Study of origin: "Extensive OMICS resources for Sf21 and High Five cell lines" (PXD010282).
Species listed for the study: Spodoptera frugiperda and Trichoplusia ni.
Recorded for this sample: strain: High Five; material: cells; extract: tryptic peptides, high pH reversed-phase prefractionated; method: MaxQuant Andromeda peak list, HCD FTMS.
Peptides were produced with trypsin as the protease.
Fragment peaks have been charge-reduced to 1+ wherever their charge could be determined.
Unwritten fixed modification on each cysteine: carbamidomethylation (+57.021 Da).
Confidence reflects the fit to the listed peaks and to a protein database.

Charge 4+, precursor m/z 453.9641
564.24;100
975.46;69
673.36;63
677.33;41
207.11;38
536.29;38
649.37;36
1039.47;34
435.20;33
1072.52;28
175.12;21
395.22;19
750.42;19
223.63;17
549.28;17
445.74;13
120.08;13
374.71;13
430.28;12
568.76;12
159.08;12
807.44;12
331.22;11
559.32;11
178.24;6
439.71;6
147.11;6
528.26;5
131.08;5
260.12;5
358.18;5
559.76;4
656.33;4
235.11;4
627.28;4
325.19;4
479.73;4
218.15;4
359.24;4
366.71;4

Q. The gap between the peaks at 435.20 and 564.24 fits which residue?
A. It works out to 129.04, which fits glutamate (E) (residue mass 129.04).

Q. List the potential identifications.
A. RYDELPPM(ox)YADDRR
Match probability: 0.99

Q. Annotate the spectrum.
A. 564.24 = b4 | 975.46 = y8-CH4SO | 677.33 = b5 | 1039.47 = y8 | 435.20 = b3 | 1072.52 = y9-CH4SO | 175.12 = y1 | 223.63 = y3^2 | 568.76 = y9^2 | 331.22 = y2 | 559.76 = y9-H2O^2

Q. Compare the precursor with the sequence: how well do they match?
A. The m/z should be 453.9638 in theory, so the error is +0.7 ppm.

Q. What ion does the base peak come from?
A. The annotation at m/z 564.24 is b4, which stands for the first 4 residues (RYDE), charge 1+.

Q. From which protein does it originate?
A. RNA-binding protein 4.1-like isoform X1 (LOC113504925, A0A7E5WR67, Trichoplusia ni), residues 194 to 207.

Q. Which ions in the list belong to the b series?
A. b3, b4 and b5.